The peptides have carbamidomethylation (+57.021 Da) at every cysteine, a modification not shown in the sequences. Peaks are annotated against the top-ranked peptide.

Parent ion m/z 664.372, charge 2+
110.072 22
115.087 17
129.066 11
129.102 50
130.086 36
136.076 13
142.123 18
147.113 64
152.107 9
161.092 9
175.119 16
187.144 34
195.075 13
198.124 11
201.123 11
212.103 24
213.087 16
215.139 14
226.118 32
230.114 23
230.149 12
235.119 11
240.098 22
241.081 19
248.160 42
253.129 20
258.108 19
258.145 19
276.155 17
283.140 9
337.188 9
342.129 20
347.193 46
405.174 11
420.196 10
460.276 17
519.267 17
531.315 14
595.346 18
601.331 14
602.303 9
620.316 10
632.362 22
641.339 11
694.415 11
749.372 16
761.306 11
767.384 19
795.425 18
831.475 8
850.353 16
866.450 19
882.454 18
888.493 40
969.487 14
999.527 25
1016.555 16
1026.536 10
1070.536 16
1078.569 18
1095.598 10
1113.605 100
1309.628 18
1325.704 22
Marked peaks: 147.113 = y1; 248.160 = y2; 595.346 = y5; 694.415 = y6; 831.475 = y7; 888.493 = y8; 1016.555 = y9; 1113.605 = y10; 215.139 = b2; 129.102 = y1-H2O; 130.086 = y1-NH3; 230.149 = y2-H2O; 999.527 = y9-NH3; 1095.598 = y10-H2O; 187.144 = a2; 283.140 = internal PQG; 420.196 = internal PQGH; 519.267 = internal PQGHV; 620.316 = internal PQGHVT; 110.072 = Imm-H
Peptide candidates:
  LTPQGHVTFVTK, probability 99%
PTMs: none; Molecular formula: C61H98N16O17; Matched intensity: 43%; Backbone bonds with an ion: 8 of 11; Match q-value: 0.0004

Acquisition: Species listed for the study: Spodoptera frugiperda and Trichoplusia ni. Recorded for this sample: strain: Sf21; material: cells; extract: tryptic peptides, high pH reversed-phase prefractionated; method: MaxQuant Andromeda peak list, HCD FTMS. Proteins were digested with trypsin. Peaks come from MaxQuant's processed lists, in which most multiply charged fragments are given as 1+.